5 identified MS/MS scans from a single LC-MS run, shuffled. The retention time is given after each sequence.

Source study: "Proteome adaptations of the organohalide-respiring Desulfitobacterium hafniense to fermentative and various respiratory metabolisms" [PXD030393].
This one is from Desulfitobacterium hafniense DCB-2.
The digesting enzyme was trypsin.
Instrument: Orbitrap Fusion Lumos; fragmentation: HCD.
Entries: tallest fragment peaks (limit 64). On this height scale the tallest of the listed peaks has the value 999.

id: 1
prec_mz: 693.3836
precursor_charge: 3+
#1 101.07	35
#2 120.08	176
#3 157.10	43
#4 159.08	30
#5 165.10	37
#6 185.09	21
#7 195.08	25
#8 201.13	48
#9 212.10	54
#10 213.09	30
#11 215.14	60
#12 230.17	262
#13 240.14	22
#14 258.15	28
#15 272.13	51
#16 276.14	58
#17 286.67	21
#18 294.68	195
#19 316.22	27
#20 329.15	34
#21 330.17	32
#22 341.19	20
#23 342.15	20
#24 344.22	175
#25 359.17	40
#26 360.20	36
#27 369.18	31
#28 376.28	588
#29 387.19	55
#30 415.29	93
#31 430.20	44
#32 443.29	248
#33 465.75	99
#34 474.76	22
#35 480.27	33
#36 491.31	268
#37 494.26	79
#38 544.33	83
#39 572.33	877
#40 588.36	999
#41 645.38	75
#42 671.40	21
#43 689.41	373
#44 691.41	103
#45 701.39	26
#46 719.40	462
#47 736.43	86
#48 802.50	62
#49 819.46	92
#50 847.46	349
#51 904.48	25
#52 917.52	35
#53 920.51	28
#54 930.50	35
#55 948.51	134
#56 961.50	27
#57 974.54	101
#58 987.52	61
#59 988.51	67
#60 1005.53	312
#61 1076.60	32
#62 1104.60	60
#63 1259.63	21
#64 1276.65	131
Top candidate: (tmt)-NVEFQTGVGDITPDK(tmt) (99%)
Ions assigned: immonium Q (101.07); immonium F (120.08); GV internal (157.10); TG internal (159.08); PD-CO internal (185.09); PD internal (213.09); IT internal (215.14); tag ion (230.17); TGV-H2O internal (240.14); TGV internal (258.15); VGD internal (272.13); FQ internal (276.14); y3(2+) (294.68); a1 (316.22); GVGD internal (329.15); DIT internal (330.17); b1 (344.22); y1 (376.28); GDIT internal (387.19); a2 (415.29); b2 (443.29); y2 (491.31); a3 (544.33); b3 (572.33); y3 (588.36); y4-H2O (671.40); y4 (689.41); a4 (691.41); b4-H2O (701.39); b4 (719.40); y5 (802.50); a5 (819.46); b5 (847.46); y6 (917.52); a6 (920.51); b6-H2O (930.50); b6 (948.51); y7 (974.54); b7-H2O (987.52); b7-NH3 (988.51); b7 (1005.53); a8 (1076.60); b8 (1104.60); b10-NH3 (1259.63); b10 (1276.65)
Eluted at 89.0 min

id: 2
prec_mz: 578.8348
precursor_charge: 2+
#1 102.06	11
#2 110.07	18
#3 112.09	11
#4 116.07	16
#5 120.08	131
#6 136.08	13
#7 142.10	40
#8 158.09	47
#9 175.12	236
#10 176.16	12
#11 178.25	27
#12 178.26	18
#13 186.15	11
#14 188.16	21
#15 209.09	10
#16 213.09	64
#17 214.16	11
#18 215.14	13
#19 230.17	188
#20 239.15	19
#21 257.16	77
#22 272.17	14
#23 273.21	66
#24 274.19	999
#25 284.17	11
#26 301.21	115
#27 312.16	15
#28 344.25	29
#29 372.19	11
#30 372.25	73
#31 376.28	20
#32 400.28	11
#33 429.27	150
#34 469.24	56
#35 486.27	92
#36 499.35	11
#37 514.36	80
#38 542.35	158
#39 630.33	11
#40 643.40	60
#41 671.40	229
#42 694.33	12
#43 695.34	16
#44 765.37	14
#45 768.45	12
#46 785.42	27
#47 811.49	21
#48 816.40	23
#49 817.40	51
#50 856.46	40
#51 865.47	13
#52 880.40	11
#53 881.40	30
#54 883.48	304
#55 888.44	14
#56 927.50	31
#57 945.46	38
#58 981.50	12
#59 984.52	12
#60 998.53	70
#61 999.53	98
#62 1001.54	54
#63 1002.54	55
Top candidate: (tmt)-AAGLEPDVR (99%)
Ions assigned: immonium E (102.06); immonium R-NH3 (112.09); y1-NH3 (158.09); y1 (175.12); PD internal (213.09); tag ion (230.17); y2-NH3 (257.16); a1 (273.21); y2 (274.19); b1 (301.21); PDV internal (312.16); a2 (344.25); y3-NH3 (372.19); b2 (372.25); b3 (429.27); y4-NH3 (469.24); y4 (486.27); a4 (514.36); b4 (542.35); a5 (643.40); b5 (671.40); b6 (768.45); y7 (785.42); y8 (856.46); b7-H2O (865.47); b7 (883.48)
Eluted at 65.7 min

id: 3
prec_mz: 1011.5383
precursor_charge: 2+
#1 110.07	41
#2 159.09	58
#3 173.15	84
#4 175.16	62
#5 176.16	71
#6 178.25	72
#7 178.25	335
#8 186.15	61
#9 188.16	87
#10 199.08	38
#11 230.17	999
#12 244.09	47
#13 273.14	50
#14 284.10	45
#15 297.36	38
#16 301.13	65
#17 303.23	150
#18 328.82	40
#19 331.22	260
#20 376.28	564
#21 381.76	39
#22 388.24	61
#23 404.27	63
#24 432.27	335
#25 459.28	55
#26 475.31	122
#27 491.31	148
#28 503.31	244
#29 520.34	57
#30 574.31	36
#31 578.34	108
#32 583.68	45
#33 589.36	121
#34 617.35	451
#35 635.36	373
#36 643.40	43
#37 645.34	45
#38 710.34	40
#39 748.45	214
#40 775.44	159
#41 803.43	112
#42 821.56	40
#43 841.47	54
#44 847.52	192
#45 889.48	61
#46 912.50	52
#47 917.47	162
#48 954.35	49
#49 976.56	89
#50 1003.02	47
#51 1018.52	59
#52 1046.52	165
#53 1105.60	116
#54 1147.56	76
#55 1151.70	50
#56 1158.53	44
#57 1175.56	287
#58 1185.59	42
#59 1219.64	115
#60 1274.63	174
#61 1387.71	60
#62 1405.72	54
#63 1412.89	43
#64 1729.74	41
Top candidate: (tmt)-TTANWNEEVLGSDK(tmt) (99%)
Ions assigned: immonium W (159.09); tag ion (230.17); NE internal (244.09); NW-CO internal (273.14); NW internal (301.13); a1 (303.23); b1 (331.22); y1 (376.28); a2 (404.27); b2 (432.27); a3 (475.31); y2 (491.31); b3 (503.31); y3 (578.34); a4 (589.36); b4 (617.35); y4 (635.36); y5 (748.45); a5 (775.44); b5 (803.43); y6 (847.52); a6 (889.48); b6 (917.47); y7 (976.56); p-NH3(2+) (1003.02); a7 (1018.52); b7 (1046.52); y8 (1105.60); a8 (1147.56); b8-NH3 (1158.53); b8 (1175.56); y9 (1219.64); b9 (1274.63); b10 (1387.71); y10 (1405.72)
Eluted at 85.0 min

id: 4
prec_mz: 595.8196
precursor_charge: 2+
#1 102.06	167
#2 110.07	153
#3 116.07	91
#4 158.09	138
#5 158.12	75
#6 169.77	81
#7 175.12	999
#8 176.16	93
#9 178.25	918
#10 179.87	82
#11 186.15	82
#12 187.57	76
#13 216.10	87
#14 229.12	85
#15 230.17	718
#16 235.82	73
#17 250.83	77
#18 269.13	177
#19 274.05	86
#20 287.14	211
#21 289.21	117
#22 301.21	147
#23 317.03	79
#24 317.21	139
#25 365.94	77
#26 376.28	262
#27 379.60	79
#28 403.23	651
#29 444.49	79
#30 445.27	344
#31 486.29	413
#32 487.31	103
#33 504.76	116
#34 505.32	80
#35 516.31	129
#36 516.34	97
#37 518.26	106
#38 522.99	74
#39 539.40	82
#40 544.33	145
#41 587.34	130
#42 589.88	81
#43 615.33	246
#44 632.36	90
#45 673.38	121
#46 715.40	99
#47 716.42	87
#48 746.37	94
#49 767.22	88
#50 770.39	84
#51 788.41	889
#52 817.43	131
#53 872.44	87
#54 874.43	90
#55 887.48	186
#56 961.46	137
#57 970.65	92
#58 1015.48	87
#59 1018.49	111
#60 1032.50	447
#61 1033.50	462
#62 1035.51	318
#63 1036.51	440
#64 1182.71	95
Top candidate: (tmt)-SQVEDVER (99%)
Ions assigned: immonium E (102.06); y1-NH3 (158.09); y1 (175.12); tag ion (230.17); y2-NH3 (287.14); a1 (289.21); b1 (317.21); y3 (403.23); b2 (445.27); a3 (516.34); y4 (518.26); b3 (544.33); b4 (673.38); y6 (746.37); b5-H2O (770.39); b5 (788.41); y7 (874.43); b6 (887.48)
Eluted at 51.2 min

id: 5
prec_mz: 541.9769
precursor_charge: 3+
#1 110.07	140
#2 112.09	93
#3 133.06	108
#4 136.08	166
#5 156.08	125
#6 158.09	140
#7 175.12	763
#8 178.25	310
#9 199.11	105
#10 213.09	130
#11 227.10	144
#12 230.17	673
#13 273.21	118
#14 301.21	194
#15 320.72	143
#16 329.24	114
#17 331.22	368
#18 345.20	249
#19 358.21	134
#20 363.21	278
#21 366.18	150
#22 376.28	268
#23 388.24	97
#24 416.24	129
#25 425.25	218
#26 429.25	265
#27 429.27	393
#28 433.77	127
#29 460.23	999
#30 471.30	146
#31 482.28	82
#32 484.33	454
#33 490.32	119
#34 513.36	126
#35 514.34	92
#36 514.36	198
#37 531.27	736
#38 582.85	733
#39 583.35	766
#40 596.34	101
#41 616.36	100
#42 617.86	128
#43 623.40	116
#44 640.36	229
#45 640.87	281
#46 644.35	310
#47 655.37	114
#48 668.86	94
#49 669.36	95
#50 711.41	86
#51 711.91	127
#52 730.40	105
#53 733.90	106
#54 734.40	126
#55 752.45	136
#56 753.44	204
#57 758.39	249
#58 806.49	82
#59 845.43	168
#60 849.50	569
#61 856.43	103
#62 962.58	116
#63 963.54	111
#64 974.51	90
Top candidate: (tmt)-DN(deam)ALNPERPVLR (99%)
Ions assigned: immonium R-NH3 (112.09); y1-NH3 (158.09); y1 (175.12); PE-CO internal (199.11); PE internal (227.10); tag ion (230.17); y5(2+) (320.72); b1 (345.20); y7-NH3(2+) (425.25); y7(2+) (433.77); b2 (460.23); y8-NH3(2+) (482.28); y4 (484.33); b3 (531.27); y10(2+) (582.85); y10(2+) M+1 (583.35); a4 (616.36); y5-NH3 (623.40); y11(2+) (640.36); y11(2+) M+1 (640.87); b4 (644.35); b10(2+) (668.86); b10(2+) M+1 (669.36); a5 (730.40); y6-NH3 (752.45); b5 (758.39); y7-NH3 (849.50); y8-NH3 (963.54)
Eluted at 70.2 min